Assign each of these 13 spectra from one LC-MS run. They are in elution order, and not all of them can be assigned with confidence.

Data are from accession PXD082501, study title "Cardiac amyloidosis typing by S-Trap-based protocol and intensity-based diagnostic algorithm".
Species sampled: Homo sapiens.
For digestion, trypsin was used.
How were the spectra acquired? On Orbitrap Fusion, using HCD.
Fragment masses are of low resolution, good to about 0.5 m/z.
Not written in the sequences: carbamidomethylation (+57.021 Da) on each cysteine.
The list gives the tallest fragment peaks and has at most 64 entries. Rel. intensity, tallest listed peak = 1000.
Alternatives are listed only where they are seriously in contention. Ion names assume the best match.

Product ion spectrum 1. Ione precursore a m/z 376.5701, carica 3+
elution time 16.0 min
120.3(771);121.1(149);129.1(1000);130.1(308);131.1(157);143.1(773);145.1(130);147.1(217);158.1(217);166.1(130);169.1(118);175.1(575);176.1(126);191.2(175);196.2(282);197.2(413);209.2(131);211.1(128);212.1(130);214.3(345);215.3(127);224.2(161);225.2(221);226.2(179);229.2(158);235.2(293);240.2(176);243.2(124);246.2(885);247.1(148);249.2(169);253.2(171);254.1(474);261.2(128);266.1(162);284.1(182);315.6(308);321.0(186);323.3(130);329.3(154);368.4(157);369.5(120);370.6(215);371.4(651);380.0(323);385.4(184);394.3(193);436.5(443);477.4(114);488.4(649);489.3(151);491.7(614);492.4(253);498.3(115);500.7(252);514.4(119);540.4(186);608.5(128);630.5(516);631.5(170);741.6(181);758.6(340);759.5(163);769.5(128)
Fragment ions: 129.1 b2++, 175.1 y1, 214.3 b5+++, 229.2 a2 or y2-NH3, 240.2 b2-NH3, 246.2 y2, 315.6 y5++, 321.0 b5++, 380.0 y6++, 436.5 y7++, 477.4 b8++, 488.4 y4, 489.3 y4 M+1, 498.3 b4, 500.7 y8++, 630.5 y5, 631.5 y5 M+1, 758.6 y6, 759.5 y6 M+1
Plausible peptides:
1) KQIQK[Methyl]LEAR | 45%
2) KQLQK[Methyl]LEAR | 45%
I/L variants: identical fragment masses.

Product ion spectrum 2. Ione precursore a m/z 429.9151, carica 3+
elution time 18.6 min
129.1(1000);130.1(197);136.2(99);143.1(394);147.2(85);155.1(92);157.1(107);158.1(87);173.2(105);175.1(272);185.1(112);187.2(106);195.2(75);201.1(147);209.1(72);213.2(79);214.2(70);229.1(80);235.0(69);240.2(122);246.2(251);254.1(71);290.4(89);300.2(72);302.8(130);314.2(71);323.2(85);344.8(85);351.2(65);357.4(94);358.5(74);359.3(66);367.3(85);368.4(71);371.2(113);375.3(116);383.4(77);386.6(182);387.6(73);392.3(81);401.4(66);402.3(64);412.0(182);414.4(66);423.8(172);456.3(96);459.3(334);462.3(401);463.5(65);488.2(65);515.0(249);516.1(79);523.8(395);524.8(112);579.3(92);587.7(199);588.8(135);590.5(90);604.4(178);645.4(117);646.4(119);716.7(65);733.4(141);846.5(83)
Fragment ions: 157.1 y1-H2O, 175.1 y1, 229.1 y2-NH3, 246.2 y2, 302.8 y5++, 367.3 y6++, 371.2 b3, 375.3 y3, 423.8 y7++, 459.3 y8++, 462.3 y4, 463.5 y4 M+1, 523.8 y9++, 604.4 y5, 733.4 y6, 846.5 y7
Plausible peptides:
1) LKEALEK[Methyl]SEAR | 90%

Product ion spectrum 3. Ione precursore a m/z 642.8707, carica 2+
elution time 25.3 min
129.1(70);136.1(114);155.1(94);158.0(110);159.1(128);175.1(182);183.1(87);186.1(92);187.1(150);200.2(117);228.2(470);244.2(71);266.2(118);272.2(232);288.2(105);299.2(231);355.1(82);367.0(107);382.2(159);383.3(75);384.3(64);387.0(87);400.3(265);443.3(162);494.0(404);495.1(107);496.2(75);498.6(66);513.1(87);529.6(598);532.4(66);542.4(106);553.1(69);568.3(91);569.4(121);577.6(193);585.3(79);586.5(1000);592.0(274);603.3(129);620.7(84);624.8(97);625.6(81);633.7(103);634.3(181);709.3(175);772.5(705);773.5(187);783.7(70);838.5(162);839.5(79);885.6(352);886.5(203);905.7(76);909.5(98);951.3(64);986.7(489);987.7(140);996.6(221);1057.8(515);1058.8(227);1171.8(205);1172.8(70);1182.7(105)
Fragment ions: 175.1 y1, 200.2 a2, 228.2 b2, 272.2 y2, 299.2 b3, 382.2 b4-H2O or y3-H2O, 387.0 y6++, 400.3 b4 or y3, 443.3 y7++ or b8++, 494.0 y8++, 529.6 y9++, 542.4 y4, 586.5 y10++, 772.5 y6, 773.5 y6 M+1, 885.6 y7, 886.5 y7 M+1, 986.7 y8, 987.7 y8 M+1, 996.6 b9-NH3, 1057.8 y9, 1058.8 y9 M+1, 1171.8 y10, 1172.8 y10 M+1
Plausible peptides:
1) INATLETK[Methyl]QPR | 85%

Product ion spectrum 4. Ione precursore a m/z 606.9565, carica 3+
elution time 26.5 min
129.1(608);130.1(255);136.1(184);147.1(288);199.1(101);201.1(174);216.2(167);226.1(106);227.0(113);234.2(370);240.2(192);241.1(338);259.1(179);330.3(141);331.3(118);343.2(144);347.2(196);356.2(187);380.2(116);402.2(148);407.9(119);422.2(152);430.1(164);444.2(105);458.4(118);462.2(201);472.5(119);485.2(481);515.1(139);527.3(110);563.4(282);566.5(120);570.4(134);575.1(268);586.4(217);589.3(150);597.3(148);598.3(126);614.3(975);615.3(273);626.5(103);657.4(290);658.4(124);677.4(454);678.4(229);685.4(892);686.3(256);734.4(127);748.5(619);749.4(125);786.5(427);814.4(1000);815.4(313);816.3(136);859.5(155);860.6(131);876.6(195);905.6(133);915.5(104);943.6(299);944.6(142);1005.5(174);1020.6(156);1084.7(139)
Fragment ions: 129.1 a1 or y1-H2O, 147.1 y1, 216.2 y2-H2O, 234.2 y2, 343.2 b6++, 347.2 y3, 356.2 b3, 407.9 b7++, 444.2 y4-H2O, 462.2 y4, 472.5 b8++, 485.2 b4, 563.4 y5, 597.3 b5-NH3, 614.3 b5, 615.3 b5 M+1, 677.4 y6, 678.4 y6 M+1, 685.4 b6, 686.3 b6 M+1, 748.5 y7, 749.4 y7 M+1, 786.5 a7, 814.4 b7, 815.4 b7 M+1, 876.6 y8, 943.6 b8, 944.6 b8 M+1, 1005.5 y9
Plausible peptides:
1) RQAEEAEEQANTN[Deamidated]LSK | 95%

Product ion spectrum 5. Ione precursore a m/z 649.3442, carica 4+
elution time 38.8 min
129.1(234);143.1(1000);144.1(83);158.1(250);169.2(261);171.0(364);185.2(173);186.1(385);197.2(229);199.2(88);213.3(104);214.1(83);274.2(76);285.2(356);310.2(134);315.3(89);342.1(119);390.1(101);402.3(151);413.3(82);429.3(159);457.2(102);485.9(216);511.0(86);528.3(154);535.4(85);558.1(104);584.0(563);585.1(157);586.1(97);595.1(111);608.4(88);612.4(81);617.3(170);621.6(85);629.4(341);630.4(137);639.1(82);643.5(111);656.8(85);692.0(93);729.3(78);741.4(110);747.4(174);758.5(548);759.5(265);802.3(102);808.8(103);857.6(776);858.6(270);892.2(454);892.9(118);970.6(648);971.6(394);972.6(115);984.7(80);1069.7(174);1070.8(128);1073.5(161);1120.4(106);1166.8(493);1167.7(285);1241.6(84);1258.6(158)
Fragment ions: 143.1 a2, 171.0 b2, 285.2 b3, 315.3 y6++, 402.3 y4, 429.3 y8++, 485.9 y9++, 528.3 b6, 535.4 y10++, 584.0 y11++, 595.1 y17+++, 612.4 y6-NH3, 629.4 y6, 630.4 y6 M+1, 656.8 y19+++, 692.0 y13++, 747.4 y22+++, 758.5 y7, 759.5 y7 M+1, 857.6 y8, 858.6 y8 M+1, 892.2 y17++, 970.6 y9, 971.6 y9 M+1, 984.7 y19++, 1069.7 y10, 1070.8 y10 M+1, 1120.4 y22++, 1166.8 y11, 1167.7 y11 M+1
Plausible peptides:
1) AVNAN[Deamidated]GVGKPSDTSEPVLVEARPGTK | 90%

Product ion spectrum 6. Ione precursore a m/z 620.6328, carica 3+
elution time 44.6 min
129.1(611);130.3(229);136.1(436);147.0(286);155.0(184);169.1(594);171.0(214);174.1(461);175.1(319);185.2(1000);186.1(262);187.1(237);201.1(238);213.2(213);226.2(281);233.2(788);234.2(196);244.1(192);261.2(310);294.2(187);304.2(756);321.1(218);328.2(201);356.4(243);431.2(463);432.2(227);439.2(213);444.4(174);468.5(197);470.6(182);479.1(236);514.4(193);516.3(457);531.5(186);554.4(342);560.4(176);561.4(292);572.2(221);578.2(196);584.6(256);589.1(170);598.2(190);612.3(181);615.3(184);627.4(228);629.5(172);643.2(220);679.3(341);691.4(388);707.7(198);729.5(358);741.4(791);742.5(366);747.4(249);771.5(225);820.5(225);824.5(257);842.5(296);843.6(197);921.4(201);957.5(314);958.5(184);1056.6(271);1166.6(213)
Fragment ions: 233.2 a2, 261.2 b2, 304.2 y2, 516.3 y4, 560.4 b10++, 627.4 y5-NH3, 691.4 b6, 707.7 y12++, 741.4 y6, 742.5 y6 M+1, 842.5 y7, 957.5 y8, 958.5 y8 M+1, 1056.6 y9
Plausible peptides:
1) M[Oxidation]LDAEDIVN[Deamidated]TPKPDER | 95%

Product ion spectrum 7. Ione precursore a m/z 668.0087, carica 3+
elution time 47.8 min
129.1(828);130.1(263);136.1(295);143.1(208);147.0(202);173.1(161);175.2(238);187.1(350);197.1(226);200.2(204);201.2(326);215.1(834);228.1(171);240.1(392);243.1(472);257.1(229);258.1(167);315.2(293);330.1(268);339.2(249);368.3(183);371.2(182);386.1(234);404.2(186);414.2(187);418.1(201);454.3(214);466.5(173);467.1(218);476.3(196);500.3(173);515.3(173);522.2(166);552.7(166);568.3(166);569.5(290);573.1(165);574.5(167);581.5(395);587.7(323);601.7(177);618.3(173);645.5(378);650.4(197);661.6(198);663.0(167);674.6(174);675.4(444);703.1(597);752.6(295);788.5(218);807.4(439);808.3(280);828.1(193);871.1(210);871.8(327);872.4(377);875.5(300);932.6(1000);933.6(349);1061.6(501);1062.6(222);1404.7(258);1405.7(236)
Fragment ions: 129.1 y1-H2O, 147.0 y1, 215.1 a2, 243.1 b2, 371.2 b3, 404.2 y3, 467.1 y8++, 515.3 y4-NH3, 587.7 y10++ or y15+++, 645.5 y11++, 675.4 y5, 703.1 y12++, 752.6 y13++, 788.5 y6, 875.5 y7, 932.6 y8, 933.6 y8 M+1, 1061.6 y9, 1062.6 y9 M+1, 1404.7 y12, 1405.7 y12 M+1
Plausible peptides:
1) LEQQVDDLEGSLE[Methyl]QEKK | 60%
2) LEQQVDDLEGSLEQEK[Methyl]K | 20%
3) LEQQVDDLEGSLEQE[Methyl]KK | 5%
Positional isomers that this scan does not fully resolve.

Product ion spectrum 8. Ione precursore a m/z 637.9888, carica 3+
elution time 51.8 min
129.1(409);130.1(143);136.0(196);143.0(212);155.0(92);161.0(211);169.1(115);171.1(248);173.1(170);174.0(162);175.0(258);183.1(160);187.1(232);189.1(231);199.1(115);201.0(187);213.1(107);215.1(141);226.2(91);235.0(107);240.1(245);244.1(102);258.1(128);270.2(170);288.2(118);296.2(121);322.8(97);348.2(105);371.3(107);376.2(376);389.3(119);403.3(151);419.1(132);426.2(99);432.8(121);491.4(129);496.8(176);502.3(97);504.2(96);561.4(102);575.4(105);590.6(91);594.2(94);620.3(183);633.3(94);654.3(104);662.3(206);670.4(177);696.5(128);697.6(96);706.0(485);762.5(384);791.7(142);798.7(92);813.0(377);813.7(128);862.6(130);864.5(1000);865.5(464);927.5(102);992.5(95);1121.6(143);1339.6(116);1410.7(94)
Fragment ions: 136.0 immonium Y, 161.0 a2, 171.1 b2-H2O, 175.0 y1, 189.1 b2, 244.1 y2-H2O, 270.2 b3-H2O, 288.2 b3, 376.2 y4, 389.3 b4, 432.8 y8++, 491.4 y5, 496.8 y9++, 502.3 b5, 561.4 y10++, 654.3 y6, 670.4 y11++, 706.0 y12++, 762.5 y13++, 813.0 y14++, 862.6 y15++, 864.5 y8, 865.5 y8 M+1, 992.5 y9, 1121.6 y10, 1339.6 y11, 1410.7 y12
Plausible peptides:
1) STVTLAW[Dioxidation]EKPLYDGGSR | 90%

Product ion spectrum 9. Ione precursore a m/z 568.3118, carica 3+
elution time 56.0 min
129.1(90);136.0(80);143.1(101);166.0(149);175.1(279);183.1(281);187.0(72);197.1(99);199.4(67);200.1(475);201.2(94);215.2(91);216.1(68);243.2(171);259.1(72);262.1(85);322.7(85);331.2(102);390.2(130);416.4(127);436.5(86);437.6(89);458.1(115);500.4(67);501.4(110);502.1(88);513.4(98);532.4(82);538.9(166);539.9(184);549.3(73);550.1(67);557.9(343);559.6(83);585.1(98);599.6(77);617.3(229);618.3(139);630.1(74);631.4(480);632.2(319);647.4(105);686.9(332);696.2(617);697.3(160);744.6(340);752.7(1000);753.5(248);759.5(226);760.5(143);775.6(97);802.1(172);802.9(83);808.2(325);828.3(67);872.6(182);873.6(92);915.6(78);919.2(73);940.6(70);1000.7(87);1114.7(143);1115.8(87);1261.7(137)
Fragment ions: 175.1 y1, 183.1 b2-NH3, 200.1 b2, 416.4 b7++, 557.9 y9++, 617.3 y5, 631.4 y10++, 686.9 y11-H2O++, 696.2 y11++, 752.7 y12++, 759.5 y6, 760.5 y6 M+1, 872.6 y7, 873.6 y7 M+1, 1000.7 y8, 1114.7 y9, 1115.8 y9 M+1, 1261.7 y10
Plausible peptides:
1) AQLEFNQIK[Methyl]AEIER | 85%

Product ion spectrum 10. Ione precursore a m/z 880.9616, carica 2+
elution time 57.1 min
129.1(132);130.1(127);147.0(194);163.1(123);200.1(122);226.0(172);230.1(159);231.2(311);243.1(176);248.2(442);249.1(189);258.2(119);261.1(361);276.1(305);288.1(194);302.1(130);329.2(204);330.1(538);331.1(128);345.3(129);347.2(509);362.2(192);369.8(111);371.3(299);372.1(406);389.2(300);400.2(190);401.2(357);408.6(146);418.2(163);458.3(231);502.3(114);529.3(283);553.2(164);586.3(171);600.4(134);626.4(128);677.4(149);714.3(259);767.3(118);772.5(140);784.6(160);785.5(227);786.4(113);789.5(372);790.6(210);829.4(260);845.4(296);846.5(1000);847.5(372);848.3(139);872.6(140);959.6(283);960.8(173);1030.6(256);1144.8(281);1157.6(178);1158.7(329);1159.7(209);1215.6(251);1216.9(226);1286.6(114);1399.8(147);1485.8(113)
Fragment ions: 129.1 y1-H2O, 248.2 a2, 258.2 b2-H2O, 261.1 y2, 276.1 b2, 329.2 b3-H2O, 330.1 b3-NH3, 347.2 b3, 371.3 y3-H2O, 389.2 y3, 400.2 b4-H2O, 401.2 b4-NH3, 418.2 b4, 502.3 y4, 529.3 b5-NH3, 600.4 b6-NH3, 772.5 y6-NH3, 789.5 y6, 790.6 y6 M+1, 829.4 y7-NH3, 846.5 y7, 847.5 y7 M+1, 959.6 y8, 960.8 y8 M+1, 1030.6 y9, 1144.8 y10, 1215.6 y11, 1485.8 y14
Plausible peptides:
1) QFAAQANAIGPW[Trp->Kynurenin]IQNK | 85%

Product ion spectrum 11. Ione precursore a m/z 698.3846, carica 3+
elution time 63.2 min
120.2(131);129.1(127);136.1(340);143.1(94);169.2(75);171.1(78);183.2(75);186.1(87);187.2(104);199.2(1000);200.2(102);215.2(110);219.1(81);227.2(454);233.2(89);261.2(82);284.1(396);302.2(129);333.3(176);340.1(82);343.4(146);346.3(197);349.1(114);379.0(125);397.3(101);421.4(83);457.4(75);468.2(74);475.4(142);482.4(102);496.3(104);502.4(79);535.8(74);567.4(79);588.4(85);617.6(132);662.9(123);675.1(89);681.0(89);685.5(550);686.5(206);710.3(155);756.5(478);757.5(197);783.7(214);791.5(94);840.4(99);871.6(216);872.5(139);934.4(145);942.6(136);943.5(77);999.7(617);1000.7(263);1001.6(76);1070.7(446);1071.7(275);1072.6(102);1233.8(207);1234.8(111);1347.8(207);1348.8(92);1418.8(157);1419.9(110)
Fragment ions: 120.2 immonium F, 129.1 y1-H2O, 136.1 immonium Y, 187.2 y2-NH3, 199.2 a2, 227.2 b2, 343.4 y6++, 346.3 y3, 379.0 y7++, 397.3 b4-H2O, 457.4 y4-H2O, 475.4 y4, 535.8 y11++, 567.4 b11-H2O++, 588.4 y5, 617.6 y12++, 685.5 y6, 686.5 y6 M+1, 710.3 y14++, 756.5 y7, 757.5 y7 M+1, 783.7 y15++, 840.4 y16++, 871.6 y8, 872.5 y8 M+1, 934.4 y18++, 942.6 y9, 943.5 y9 M+1, 999.7 y10, 1000.7 y10 M+1, 1070.7 y11, 1071.7 y11 M+1, 1233.8 y12, 1234.8 y12 M+1, 1347.8 y13, 1348.8 y13 M+1, 1418.8 y14, 1419.9 y14 M+1
Plausible peptides:
1) LLSTLFANYAGADAPIEK[Methyl]GK | 85%

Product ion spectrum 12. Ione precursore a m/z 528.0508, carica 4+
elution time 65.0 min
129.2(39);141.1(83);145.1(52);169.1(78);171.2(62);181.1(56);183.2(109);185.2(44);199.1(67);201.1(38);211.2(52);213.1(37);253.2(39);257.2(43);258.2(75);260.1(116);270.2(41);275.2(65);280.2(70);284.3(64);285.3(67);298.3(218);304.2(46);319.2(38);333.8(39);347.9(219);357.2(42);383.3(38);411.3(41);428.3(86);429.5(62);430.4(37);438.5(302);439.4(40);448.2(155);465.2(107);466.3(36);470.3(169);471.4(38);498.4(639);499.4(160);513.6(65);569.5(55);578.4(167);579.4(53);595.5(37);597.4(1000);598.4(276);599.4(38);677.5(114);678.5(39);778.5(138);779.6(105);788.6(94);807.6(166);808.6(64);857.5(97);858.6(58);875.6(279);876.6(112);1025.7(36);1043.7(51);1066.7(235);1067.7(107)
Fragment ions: 129.2 y1-H2O, 253.2 b2-NH3, 257.2 y2-H2O, 258.2 y2-NH3, 270.2 b2, 275.2 y2, 347.9 b6++, 383.3 b3, 438.5 y7++, 448.2 b8++ or y3-NH3, 465.2 y3, 466.3 y3 M+1, 470.3 a4, 498.4 b4, 499.4 b4 M+1, 569.5 a5, 578.4 y4, 597.4 b5, 598.4 b5 M+1, 677.5 y5, 678.5 y5 M+1, 778.5 y6, 807.6 b7, 808.6 b7 M+1, 857.5 y7-H2O, 875.6 y7, 1025.7 y9-H2O, 1043.7 y9, 1066.7 b10, 1067.7 b10 M+1
Plausible peptides:
1) LRLDVPISGDPAPTVIW[Trp->Kynurenin]QK | 90%

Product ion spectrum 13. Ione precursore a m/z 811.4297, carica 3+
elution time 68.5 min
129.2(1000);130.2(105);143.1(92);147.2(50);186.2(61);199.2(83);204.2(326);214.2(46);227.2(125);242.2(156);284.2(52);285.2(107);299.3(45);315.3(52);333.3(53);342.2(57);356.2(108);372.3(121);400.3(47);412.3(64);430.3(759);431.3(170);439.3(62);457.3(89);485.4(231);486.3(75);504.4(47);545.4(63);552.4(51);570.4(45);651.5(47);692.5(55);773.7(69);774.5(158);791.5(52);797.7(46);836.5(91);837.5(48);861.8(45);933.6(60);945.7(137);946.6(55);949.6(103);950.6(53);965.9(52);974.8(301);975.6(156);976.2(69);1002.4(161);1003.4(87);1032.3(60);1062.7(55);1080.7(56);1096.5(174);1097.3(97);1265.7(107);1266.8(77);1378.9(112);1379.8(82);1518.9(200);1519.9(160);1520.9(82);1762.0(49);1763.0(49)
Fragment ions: 129.2 y1-H2O, 147.2 y1, 204.2 y2, 214.2 a2, 242.2 b2, 299.3 b3, 315.3 y3-H2O, 333.3 y3, 342.2 a4, 356.2 b7++, 412.3 y4-H2O, 430.3 y4, 431.3 y4 M+1, 457.3 a5, 485.4 b5, 486.3 b5 M+1, 545.4 y5, 692.5 y6, 774.5 y7-NH3, 791.5 y7, 933.6 y8, 974.8 y17++, 1002.4 b18++, 1032.3 y18++, 1062.7 y9-H2O, 1080.7 y9, 1096.5 y20++, 1265.7 y11, 1266.8 y11 M+1, 1378.9 y12, 1379.8 y12 M+1
Plausible peptides:
1) LKGADPEETILNAFK[Methyl]VFDPEGK | 90%